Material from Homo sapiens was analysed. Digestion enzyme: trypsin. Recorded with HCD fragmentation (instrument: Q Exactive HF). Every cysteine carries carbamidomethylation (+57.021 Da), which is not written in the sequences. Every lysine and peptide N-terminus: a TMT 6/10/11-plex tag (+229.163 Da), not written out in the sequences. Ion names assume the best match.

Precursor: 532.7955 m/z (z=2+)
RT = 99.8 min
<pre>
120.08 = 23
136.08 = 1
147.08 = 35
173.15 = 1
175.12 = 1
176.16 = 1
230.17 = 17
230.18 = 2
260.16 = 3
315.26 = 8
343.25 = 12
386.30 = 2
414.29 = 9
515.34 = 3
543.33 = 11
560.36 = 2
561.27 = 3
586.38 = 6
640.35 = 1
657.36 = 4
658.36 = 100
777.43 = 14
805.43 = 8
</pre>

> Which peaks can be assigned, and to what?
- b4, 658.36
- y1, 147.08
- immonium F, 120.08
- whole tag, 230.17
- a5, 777.43
- b1, 343.25
- b3, 543.33
- b2, 414.29
- b5, 805.43
- a1, 315.26
- y2, 260.16
- a3, 515.34
- a2, 386.30
- b4-H2O, 640.35

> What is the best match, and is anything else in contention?
LAEDFLQ
Reliability: 99%
Next best: -

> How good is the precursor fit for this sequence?
Error +1.1 ppm vs. calculated m/z 532.7949.